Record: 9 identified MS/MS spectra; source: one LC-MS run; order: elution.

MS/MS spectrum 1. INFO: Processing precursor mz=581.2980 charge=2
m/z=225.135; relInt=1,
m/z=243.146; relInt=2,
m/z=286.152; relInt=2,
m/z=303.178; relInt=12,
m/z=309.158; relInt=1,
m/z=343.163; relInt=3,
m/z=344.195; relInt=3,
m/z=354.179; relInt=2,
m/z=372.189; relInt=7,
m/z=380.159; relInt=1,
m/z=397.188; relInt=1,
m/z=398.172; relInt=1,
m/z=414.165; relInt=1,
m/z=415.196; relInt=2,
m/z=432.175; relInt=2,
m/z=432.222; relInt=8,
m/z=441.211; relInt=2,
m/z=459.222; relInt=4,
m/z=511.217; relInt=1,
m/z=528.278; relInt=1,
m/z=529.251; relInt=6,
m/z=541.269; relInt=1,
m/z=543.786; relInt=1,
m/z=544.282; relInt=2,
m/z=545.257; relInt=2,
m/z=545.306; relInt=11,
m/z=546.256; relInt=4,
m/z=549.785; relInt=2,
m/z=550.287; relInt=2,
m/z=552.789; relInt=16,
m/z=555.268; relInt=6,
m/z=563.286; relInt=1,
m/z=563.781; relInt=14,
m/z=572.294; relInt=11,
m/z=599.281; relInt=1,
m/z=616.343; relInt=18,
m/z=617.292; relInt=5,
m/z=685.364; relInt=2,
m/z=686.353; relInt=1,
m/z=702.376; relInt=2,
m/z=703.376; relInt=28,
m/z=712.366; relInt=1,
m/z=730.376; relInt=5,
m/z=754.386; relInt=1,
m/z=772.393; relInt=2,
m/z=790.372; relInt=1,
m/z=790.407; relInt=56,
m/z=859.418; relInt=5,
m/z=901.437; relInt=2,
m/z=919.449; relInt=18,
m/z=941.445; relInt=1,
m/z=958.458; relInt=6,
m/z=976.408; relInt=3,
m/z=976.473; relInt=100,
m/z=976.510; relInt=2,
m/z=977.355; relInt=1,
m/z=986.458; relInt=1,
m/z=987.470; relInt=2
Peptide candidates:
1. GKGESSAIEQR	0.99
Theoretical neutral mass: 1160.5786 Da | Mass error: +2.5 ppm | Share of listed intensity explained: 86%
Fragment assignments: b3-H2O = 225.14, b3 = 243.15, y2-NH3 = 286.15, y2 = 303.18, a4 = 344.20, b4-H2O = 354.18, b4 = 372.19, y3-NH3 = 415.20, y3 = 432.22, b5-H2O = 441.21, b5 = 459.22, y4-NH3 = 528.28, y10-H2O^2+ = 543.79, y4 = 545.31, b6 = 546.26, y10^2+ = 552.79, precursor-H2O^2+ = 572.29, b7-H2O = 599.28, y5 = 616.34, b7 = 617.29, y6-H2O = 685.36, y6-NH3 = 686.35, a8 = 702.38, y6 = 703.38, b8-H2O = 712.37, b8 = 730.38, y7-H2O = 772.39, y7 = 790.41, b9 = 859.42, y8-H2O = 901.44, y8 = 919.45, y9-H2O = 958.46, y9 = 976.47, b10 = 987.47

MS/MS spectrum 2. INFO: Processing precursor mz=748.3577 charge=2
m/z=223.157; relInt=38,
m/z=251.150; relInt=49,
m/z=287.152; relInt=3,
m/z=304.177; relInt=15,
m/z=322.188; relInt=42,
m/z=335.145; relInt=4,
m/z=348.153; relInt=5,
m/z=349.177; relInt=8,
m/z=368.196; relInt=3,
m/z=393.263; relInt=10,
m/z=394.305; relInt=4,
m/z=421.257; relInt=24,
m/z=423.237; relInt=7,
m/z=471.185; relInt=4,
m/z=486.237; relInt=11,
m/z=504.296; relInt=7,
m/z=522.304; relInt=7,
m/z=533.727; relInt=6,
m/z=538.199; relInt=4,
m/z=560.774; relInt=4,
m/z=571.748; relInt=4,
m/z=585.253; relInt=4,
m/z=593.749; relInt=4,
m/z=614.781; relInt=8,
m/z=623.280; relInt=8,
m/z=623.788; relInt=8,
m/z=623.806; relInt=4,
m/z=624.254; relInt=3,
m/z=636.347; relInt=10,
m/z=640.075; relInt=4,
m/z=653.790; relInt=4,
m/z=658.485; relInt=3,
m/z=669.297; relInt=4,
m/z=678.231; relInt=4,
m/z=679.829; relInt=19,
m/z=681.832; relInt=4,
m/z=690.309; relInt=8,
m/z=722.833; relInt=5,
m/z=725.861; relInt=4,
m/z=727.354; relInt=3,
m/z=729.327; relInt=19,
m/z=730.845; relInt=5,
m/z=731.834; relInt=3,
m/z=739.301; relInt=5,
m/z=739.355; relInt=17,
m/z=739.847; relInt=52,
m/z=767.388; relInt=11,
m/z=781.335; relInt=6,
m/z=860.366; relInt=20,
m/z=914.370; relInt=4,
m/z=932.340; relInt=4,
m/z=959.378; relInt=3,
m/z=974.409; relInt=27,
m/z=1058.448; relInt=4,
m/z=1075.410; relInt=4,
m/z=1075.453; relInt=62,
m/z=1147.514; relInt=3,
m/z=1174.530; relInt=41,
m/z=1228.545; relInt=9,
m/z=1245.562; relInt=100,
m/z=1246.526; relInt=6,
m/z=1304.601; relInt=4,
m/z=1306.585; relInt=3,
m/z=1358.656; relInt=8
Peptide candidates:
1. HIAVTNMNEHSSR	0.99
Theoretical neutral mass: 1494.6998 Da | Mass error: +0.7 ppm | Share of listed intensity explained: 79%
Fragment assignments: a2 = 223.16, b2 = 251.15, b3-H2O = 304.18, b3 = 322.19, y3 = 349.18, a4 = 393.26, b4 = 421.26, y4 = 486.24, b5-H2O = 504.30, b5 = 522.30, y11-NH3^2+ = 614.78, y11^2+ = 623.28, b6 = 636.35, y12^2+ = 679.83, y6 = 729.33, precursor-H2O^2+ = 739.36, precursor-NH3^2+ = 739.85, b7 = 767.39, y7 = 860.37, y8 = 974.41, y9-NH3 = 1058.45, y9 = 1075.45, b10 = 1147.51, y10 = 1174.53, y11-NH3 = 1228.55, y11 = 1245.56, y12 = 1358.66

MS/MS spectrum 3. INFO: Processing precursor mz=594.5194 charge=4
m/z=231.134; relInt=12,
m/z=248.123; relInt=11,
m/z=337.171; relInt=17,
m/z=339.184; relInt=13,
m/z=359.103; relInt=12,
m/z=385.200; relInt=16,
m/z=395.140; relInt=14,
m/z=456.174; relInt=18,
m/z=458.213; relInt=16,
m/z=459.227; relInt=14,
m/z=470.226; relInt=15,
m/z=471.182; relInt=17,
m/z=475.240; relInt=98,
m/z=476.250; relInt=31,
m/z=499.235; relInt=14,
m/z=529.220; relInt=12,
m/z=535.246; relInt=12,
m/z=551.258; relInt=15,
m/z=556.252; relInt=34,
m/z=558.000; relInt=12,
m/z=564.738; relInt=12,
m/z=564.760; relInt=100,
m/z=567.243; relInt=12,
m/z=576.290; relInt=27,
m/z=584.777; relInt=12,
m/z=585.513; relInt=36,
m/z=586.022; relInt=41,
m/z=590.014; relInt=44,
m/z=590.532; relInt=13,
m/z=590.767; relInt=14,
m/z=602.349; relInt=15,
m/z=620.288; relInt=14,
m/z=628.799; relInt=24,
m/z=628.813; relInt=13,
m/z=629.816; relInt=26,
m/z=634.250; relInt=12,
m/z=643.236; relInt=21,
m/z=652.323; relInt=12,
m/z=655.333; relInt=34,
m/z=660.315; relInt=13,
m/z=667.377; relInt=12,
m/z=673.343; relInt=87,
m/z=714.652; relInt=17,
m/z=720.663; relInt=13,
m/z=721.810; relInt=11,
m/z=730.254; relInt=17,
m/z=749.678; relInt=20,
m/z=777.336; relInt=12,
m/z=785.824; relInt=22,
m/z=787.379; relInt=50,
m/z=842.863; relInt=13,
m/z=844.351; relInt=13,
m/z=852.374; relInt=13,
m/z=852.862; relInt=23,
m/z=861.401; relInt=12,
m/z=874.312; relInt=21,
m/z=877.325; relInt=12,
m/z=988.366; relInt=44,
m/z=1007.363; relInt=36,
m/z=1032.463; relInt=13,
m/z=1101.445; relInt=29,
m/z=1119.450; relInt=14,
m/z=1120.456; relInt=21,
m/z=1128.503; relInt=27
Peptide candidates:
1. ESC(cam)FHSSGNIKPDENPTHYR	0.90
Theoretical neutral mass: 2374.0397 Da | Mass error: +3.7 ppm | Share of listed intensity explained: 57%
Fragment assignments: y5^2+ = 337.17, b3-H2O = 359.10, int SC(cam)F = 395.14, int PDEN = 456.17, y3-NH3 = 458.21, int KPDE = 470.23, y3 = 475.24, y9-NH3^2+ = 556.25, y9^2+ = 564.76, y4 = 576.29, precursor-H2O^4+ = 590.01, y10-NH3^2+ = 620.29, y10^2+ = 628.80, b5-H2O = 643.24, y5-H2O = 655.33, y5 = 673.34, b13-NH3^2+ = 721.81, b6-H2O = 730.25, b14-H2O^2+ = 785.82, y6 = 787.38, b15-H2O^2+ = 842.86, b8-H2O = 874.31, b9-H2O = 988.37, b10-H2O = 1101.45, b10 = 1119.45, y9 = 1128.50

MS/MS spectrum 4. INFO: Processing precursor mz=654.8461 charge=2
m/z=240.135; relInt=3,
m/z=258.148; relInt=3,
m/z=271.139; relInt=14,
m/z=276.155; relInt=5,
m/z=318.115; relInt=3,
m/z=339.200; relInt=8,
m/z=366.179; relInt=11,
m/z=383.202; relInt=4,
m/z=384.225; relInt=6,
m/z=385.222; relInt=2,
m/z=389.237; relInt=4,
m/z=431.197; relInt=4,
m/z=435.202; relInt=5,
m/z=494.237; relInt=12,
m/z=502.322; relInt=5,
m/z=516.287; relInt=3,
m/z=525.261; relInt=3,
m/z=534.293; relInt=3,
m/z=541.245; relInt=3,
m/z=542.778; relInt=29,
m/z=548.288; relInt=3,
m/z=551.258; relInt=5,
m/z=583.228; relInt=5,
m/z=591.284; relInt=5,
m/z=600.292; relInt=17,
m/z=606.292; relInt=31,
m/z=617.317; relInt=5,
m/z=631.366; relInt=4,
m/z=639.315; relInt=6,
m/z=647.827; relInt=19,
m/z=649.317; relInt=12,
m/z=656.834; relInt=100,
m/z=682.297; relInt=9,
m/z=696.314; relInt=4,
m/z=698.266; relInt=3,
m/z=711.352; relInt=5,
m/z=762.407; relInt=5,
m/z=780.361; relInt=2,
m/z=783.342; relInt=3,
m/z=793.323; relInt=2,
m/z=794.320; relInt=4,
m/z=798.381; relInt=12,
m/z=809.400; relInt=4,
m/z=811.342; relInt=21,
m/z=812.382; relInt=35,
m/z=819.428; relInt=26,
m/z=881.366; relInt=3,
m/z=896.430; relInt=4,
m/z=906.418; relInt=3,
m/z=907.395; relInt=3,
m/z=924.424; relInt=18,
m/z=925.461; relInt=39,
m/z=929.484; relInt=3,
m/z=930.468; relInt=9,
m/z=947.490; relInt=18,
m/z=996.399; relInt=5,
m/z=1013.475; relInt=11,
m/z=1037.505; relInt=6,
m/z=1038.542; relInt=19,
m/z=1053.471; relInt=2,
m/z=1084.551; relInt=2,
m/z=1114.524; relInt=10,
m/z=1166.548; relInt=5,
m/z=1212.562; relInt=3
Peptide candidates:
1. GNVILYDQSTAK	0.90
Theoretical neutral mass: 1307.6721 Da | Mass error: +4.2 ppm | Share of listed intensity explained: 21%
Fragment assignments: b3 = 271.14, b4 = 384.23, y5-H2O = 516.29, y5 = 534.29, y11-H2O^2+ = 617.32, y6 = 649.32, y7 = 812.38, y8 = 925.46, y9 = 1038.54

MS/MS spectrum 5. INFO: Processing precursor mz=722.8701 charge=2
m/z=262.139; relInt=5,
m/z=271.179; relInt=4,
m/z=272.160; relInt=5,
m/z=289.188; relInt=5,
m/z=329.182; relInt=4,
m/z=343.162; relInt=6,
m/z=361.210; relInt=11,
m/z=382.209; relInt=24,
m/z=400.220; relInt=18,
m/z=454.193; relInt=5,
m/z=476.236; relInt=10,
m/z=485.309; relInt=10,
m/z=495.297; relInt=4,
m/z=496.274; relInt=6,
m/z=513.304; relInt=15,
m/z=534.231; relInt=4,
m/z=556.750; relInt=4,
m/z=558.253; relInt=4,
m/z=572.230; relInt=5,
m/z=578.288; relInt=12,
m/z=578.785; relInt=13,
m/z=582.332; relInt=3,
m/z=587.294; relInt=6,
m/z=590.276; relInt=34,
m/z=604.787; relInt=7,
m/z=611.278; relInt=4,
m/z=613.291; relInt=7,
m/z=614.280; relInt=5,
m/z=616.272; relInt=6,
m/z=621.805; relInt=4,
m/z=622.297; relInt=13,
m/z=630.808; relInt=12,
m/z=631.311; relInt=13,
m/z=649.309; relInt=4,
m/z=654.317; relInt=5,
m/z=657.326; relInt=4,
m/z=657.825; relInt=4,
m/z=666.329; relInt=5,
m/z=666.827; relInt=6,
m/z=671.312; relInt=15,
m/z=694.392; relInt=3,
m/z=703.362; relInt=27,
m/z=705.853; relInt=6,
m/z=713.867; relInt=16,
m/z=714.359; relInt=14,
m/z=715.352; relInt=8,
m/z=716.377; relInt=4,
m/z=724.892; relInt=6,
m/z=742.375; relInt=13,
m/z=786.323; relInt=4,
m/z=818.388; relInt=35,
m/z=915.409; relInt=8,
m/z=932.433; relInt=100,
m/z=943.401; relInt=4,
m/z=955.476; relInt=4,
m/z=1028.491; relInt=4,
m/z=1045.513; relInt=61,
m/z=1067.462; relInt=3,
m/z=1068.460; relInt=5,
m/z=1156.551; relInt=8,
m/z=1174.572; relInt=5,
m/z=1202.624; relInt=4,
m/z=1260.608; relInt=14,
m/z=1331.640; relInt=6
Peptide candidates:
1. LASQINDINDVDK	0.99
Theoretical neutral mass: 1443.7205 Da | Mass error: +3.5 ppm | Share of listed intensity explained: 80%
Fragment assignments: y2 = 262.14, b3 = 272.16, int SQI = 329.18, int IND = 343.16, y3 = 361.21, b4-H2O = 382.21, b4 = 400.22, y4 = 476.24, a5 = 485.31, b5-H2O = 495.30, b5-NH3 = 496.27, b5 = 513.30, y10-H2O^2+ = 578.29, y10-NH3^2+ = 578.79, y10^2+ = 587.29, y5 = 590.28, y11-H2O^2+ = 621.81, y11-NH3^2+ = 622.30, y11^2+ = 630.81, y11^2+ iso1 = 631.31, y12-H2O^2+ = 657.33, y12-H2O^2+ iso1 = 657.83, y12^2+ = 666.33, y12^2+ iso1 = 666.83, y6 = 703.36, precursor-H2O^2+ = 713.87, precursor-NH3^2+ = 714.36, b7 = 742.38, y7 = 818.39, y8-NH3 = 915.41, y8 = 932.43, y9-NH3 = 1028.49, y9 = 1045.51, y10-NH3 = 1156.55, y11 = 1260.61, y12 = 1331.64

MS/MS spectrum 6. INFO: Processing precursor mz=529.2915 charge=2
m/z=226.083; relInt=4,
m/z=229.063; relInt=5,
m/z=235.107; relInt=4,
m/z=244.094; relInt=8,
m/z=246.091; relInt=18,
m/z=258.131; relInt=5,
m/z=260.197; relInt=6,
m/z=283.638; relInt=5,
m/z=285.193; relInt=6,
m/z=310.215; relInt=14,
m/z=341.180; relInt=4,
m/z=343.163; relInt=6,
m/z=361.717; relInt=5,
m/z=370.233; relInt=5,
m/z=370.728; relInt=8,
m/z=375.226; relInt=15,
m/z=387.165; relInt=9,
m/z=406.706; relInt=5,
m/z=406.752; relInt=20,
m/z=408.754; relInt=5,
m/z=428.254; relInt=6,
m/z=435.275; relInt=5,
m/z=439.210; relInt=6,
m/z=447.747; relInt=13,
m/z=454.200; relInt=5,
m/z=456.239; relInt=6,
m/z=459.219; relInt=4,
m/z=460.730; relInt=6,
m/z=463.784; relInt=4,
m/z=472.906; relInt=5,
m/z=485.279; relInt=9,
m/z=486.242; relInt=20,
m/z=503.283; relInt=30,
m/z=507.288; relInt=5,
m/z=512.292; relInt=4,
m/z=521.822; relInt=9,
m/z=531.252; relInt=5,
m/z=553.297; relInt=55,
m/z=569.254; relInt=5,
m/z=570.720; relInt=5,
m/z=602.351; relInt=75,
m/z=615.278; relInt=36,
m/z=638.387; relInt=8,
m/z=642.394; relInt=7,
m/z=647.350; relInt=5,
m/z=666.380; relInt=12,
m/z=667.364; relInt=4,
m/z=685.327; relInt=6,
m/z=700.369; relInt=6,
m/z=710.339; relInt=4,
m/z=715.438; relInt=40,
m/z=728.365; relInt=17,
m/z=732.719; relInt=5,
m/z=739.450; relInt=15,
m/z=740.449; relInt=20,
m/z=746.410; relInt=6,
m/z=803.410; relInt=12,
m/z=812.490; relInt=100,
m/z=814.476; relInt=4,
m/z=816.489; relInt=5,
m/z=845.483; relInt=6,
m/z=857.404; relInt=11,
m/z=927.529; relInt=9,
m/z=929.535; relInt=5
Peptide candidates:
1. MNPLVQDIK	0.99
Theoretical neutral mass: 1056.5638 Da | Mass error: +4.4 ppm | Share of listed intensity explained: 53%
Fragment assignments: b2-NH3 = 229.06, int QD = 244.09, b2 = 246.09, y2 = 260.20, int PLV = 310.22, int VQD = 343.16, y3 = 375.23, y7^2+ = 406.75, y4-H2O = 485.28, y4 = 503.28, int PLVQD = 553.30, y5 = 602.35, int PLVQDI = 666.38, y6 = 715.44, y7 = 812.49

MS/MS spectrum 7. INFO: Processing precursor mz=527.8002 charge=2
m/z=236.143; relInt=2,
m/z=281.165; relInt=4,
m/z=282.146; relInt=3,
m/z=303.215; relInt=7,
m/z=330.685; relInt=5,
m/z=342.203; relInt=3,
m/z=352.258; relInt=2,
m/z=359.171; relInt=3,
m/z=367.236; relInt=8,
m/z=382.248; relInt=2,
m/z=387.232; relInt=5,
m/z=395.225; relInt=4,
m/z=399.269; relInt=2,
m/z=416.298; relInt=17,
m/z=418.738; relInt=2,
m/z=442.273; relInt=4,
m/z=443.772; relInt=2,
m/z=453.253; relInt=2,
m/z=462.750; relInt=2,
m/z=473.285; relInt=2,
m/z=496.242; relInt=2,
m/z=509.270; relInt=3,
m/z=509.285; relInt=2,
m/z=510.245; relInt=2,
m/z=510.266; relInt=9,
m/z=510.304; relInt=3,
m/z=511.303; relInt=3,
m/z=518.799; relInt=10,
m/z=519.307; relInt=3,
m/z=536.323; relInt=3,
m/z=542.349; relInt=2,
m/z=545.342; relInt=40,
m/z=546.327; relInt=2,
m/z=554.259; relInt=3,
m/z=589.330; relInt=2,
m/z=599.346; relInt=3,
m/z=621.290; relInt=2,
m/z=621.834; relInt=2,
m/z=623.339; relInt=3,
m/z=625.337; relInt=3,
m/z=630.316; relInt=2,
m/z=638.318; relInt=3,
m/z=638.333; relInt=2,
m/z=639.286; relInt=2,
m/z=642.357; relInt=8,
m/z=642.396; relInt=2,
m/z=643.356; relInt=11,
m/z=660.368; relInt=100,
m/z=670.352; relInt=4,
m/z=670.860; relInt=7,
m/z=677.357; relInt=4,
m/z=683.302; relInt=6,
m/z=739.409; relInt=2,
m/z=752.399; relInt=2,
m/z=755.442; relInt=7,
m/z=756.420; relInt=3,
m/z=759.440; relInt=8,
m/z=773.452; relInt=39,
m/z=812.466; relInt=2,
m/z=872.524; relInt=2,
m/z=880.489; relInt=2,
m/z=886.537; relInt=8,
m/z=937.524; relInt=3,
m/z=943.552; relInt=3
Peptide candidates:
1. (pyro)-QGLLDELKR	0.99
Theoretical neutral mass: 1053.5819 Da | Mass error: +3.8 ppm | Share of listed intensity explained: 68%
Fragment assignments: b3 = 282.15, y2 = 303.22, y5^2+ = 330.69, int LLD = 342.20, a4 = 367.24, y6^2+ = 387.23, b4 = 395.23, y3-NH3 = 399.27, y3 = 416.30, y7^2+ = 443.77, precursor-H2O^2+ = 518.80, y4 = 545.34, b6-H2O = 621.29, b6 = 639.29, y5-H2O = 642.36, y5 = 660.37, y6-H2O = 755.44, y6-NH3 = 756.42, y6 = 773.45, b8 = 880.49, y7 = 886.54, y8 = 943.55

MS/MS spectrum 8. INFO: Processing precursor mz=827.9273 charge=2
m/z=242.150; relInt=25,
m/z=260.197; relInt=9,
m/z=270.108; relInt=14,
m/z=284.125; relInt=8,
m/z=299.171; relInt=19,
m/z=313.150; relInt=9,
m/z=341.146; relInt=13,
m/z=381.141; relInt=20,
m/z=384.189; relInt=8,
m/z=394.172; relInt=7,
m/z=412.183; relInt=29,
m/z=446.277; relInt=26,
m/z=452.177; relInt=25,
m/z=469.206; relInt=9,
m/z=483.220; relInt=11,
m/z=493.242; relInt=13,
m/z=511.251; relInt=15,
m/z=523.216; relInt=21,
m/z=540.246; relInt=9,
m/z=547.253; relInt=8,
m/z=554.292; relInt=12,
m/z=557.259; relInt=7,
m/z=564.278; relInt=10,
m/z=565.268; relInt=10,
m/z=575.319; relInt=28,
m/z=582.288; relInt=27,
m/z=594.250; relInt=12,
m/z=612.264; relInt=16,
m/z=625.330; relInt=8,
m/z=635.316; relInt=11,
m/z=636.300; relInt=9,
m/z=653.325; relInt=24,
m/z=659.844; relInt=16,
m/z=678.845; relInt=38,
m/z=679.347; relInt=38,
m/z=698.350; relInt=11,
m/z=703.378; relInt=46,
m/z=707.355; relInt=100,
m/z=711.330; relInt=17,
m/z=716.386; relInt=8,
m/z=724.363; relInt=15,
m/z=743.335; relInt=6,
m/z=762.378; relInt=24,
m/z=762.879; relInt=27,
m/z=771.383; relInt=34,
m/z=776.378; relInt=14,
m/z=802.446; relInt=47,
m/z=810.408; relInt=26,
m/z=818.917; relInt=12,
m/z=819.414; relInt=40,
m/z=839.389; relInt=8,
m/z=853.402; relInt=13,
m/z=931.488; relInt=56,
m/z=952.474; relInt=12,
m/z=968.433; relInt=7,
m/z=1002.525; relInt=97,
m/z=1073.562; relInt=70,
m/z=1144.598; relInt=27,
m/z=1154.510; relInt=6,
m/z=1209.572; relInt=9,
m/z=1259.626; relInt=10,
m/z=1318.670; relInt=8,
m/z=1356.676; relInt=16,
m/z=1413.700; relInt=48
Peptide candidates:
1. LQGPDAAAEVQEWLK	0.99
Theoretical neutral mass: 1653.8362 Da | Mass error: +2.3 ppm | Share of listed intensity explained: 77%
Fragment assignments: b2 = 242.15, y2 = 260.20, int GPD = 270.11, int PDA = 284.13, b3 = 299.17, int GPDA = 341.15, y3 = 446.28, b5-H2O = 493.24, b5 = 511.25, a6 = 554.29, b6-H2O = 564.28, y4 = 575.32, b6 = 582.29, a7 = 625.33, b7-H2O = 635.32, b7-NH3 = 636.30, b7 = 653.33, y12^2+ = 678.85, y12^2+ iso1 = 679.35, y13-H2O^2+ = 698.35, y5 = 703.38, y13^2+ = 707.36, b8 = 724.36, y14-H2O^2+ = 762.38, y14-H2O^2+ iso1 = 762.88, y14^2+ = 771.38, y6 = 802.45, precursor-H2O^2+ = 818.92, precursor-NH3^2+ = 819.41, b9 = 853.40, y7 = 931.49, b10 = 952.47, y8 = 1002.53, y9 = 1073.56, y10 = 1144.60, b12 = 1209.57, y11 = 1259.63, y12 = 1356.68, y13 = 1413.70

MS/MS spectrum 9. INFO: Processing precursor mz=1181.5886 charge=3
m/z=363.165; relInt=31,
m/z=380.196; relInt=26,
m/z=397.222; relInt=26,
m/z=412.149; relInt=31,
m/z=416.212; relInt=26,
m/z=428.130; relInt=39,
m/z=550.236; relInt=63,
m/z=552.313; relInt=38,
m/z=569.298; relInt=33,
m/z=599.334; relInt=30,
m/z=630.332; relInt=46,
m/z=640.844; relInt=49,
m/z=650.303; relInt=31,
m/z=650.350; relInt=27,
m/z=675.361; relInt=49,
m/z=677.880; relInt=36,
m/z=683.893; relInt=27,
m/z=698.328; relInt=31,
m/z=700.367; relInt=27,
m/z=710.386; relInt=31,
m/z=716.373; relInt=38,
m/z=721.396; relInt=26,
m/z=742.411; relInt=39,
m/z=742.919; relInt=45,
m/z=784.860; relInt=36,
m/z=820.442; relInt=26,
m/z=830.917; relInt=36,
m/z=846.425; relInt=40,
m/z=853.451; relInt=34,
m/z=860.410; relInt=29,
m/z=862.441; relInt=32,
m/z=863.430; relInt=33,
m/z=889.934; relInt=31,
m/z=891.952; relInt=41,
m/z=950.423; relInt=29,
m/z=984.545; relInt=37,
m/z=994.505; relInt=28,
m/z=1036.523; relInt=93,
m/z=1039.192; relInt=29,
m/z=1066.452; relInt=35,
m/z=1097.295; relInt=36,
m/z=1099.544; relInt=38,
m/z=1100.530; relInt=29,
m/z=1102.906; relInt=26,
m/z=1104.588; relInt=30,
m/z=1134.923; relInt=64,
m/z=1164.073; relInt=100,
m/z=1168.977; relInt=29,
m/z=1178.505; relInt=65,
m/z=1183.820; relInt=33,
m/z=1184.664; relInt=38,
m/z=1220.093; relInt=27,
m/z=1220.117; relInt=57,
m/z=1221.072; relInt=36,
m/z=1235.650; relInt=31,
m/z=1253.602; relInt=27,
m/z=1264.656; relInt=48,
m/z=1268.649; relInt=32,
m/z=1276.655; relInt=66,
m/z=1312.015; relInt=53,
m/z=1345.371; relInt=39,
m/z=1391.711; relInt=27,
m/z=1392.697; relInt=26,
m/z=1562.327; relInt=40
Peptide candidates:
1. AAFMEVLTQILQQGTEFDTLAETVLADRFER	0.90
Theoretical neutral mass: 3541.7763 Da | Mass error: -9.1 ppm | Share of listed intensity explained: 16%
Fragment assignments: b5 = 550.24, y12^2+ = 710.39, b8 = 863.43, y15^2+ = 891.95, y19^2+ = 1099.54, b10 = 1104.59, y21^2+ = 1220.12, y10 = 1235.65, y22^2+ = 1276.66

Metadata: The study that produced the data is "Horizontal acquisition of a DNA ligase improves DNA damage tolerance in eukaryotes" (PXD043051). The sample was taken from Adineta vaga. Experimental condition: material: whole animal soluble protein extract. Digestion was done with trypsin. Measurements were performed with timsTOF Pro as the instrument.